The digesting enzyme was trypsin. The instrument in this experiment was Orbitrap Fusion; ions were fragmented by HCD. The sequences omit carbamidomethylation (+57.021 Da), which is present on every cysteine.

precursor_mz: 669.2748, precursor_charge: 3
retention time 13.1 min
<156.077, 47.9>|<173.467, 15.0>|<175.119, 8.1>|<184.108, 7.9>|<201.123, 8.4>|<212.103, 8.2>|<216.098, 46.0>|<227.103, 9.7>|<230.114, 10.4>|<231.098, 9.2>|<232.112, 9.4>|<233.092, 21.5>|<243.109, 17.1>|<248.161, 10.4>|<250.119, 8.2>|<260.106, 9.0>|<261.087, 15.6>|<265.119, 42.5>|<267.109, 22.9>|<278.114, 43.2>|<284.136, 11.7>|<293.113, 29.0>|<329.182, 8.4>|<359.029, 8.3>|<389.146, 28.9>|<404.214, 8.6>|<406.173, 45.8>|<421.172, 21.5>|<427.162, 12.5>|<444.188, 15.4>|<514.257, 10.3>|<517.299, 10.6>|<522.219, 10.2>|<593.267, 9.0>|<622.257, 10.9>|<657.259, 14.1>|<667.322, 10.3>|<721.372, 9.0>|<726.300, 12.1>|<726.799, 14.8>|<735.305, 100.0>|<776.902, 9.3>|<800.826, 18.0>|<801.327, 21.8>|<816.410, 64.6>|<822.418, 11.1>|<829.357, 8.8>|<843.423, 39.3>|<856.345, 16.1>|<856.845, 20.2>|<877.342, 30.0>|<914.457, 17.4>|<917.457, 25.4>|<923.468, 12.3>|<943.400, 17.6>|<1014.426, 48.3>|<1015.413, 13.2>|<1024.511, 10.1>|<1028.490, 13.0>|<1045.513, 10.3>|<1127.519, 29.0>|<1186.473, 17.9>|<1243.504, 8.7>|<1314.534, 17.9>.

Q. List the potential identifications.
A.
1) YNQMPETQHGYGNSDQH | 0.99

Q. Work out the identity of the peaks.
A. {"156.077": "y1", "250.119": "a2", "260.106": "b2-H2O", "261.087": "b2-NH3", "267.109": "y2-NH3", "278.114": "b2", "284.136": "y2", "389.146": "b3-NH3", "406.173": "b3", "593.267": "internal PETQH", "622.257": "y11^2", "657.259": "y6", "726.300": "y13-H2O^2", "726.799": "y13-NH3^2", "735.305": "y13^2", "800.826": "y14^2", "801.327": "y14^2+i", "856.345": "y15-NH3^2", "856.845": "y15-NH3^2+i", "877.342": "y8", "1243.504": "y11"}

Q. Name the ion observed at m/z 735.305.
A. The ion y13^2 gives the peak at m/z 735.305; it corresponds to the last 13 residues (PETQHGYGNSDQH), charge 2+.

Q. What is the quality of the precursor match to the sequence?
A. A theoretical m/z of 669.2746 puts the error at +0.3 ppm.